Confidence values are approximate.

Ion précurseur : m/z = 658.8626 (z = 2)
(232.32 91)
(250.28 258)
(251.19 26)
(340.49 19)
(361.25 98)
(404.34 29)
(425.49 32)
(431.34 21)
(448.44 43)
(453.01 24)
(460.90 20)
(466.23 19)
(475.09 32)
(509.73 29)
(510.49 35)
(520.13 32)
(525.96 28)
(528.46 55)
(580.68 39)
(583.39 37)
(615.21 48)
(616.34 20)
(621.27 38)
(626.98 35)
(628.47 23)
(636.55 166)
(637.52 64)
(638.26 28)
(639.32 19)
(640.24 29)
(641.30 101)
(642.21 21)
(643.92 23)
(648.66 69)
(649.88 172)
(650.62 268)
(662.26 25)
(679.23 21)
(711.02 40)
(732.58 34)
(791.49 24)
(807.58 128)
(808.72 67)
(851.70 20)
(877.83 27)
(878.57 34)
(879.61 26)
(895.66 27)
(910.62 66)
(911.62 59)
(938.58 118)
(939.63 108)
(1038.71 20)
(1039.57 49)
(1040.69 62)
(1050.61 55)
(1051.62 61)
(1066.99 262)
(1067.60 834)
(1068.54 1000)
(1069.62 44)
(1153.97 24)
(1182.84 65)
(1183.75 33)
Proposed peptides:
1. R[+6.0201]GVFNVQMEPK[+6.0201] 99%
Calculated mass: 1315.7109 Da
Intensity explained: 36%
Protein match: Eukaryotic translation initiation factor 2 subunit 1 (Eif2s1, Q6ZWX6)
Location: 266-276
Order not fixed by the main ion series: R1-V6, P10-K11
Explained peaks:
(232.32 91) (y2-H2O)
(250.28 258) (y2)
(251.19 26) (unknown)
(340.49 19) (unknown)
(361.25 98) (y3-H2O)
(404.34 29) (unknown)
(425.49 32) (unknown)
(431.34 21) (unknown)
(448.44 43) (b4-H2O)
(453.01 24) (unknown)
(460.90 20) (unknown)
(466.23 19) (unknown)
(475.09 32) (unknown)
(509.73 29) (unknown)
(510.49 35) (y4)
(520.13 32) (unknown)
(525.96 28) (unknown)
(528.46 55) (unknown)
(580.68 39) (unknown)
(583.39 37) (unknown)
(615.21 48) (unknown)
(616.34 20) (unknown)
(621.27 38) (unknown)
(626.98 35) (unknown)
(628.47 23) (unknown)
(636.55 166) (unknown)
(637.52 64) (unknown)
(638.26 28) (y5)
(639.32 19) (unknown)
(640.24 29) (unknown)
(641.30 101) (unknown)
(642.21 21) (unknown)
(643.92 23) (unknown)
(648.66 69) (unknown)
(649.88 172) (p-H2O^2)
(650.62 268) (unknown)
(662.26 25) (unknown)
(679.23 21) (unknown)
(711.02 40) (unknown)
(732.58 34) (unknown)
(791.49 24) (unknown)
(807.58 128) (b7)
(808.72 67) (b7 M+1)
(851.70 20) (unknown)
(877.83 27) (unknown)
(878.57 34) (unknown)
(879.61 26) (unknown)
(895.66 27) (unknown)
(910.62 66) (unknown)
(911.62 59) (unknown)
(938.58 118) (b8)
(939.63 108) (unknown)
(1038.71 20) (unknown)
(1039.57 49) (a9)
(1040.69 62) (unknown)
(1050.61 55) (b9-NH3)
(1051.62 61) (unknown)
(1066.99 262) (unknown)
(1067.60 834) (b9)
(1068.54 1000) (unknown)
(1069.62 44) (unknown)
(1153.97 24) (unknown)
(1182.84 65) (unknown)
(1183.75 33) (unknown)

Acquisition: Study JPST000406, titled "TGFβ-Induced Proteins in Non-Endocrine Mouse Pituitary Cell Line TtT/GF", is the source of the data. Material from Mus musculus was analysed. Conditions of this sample: strain: TtT/GF; material: cultured cells; silac mix: vehicle (light) and SB431542 TGFβ receptor I inhibitor (heavy); fraction: fraction 18. Peptides were generated by digestion with trypsin. Measurements were performed with LTQ Orbitrap as the instrument. The fragment scans are low resolution (about ±0.5 m/z).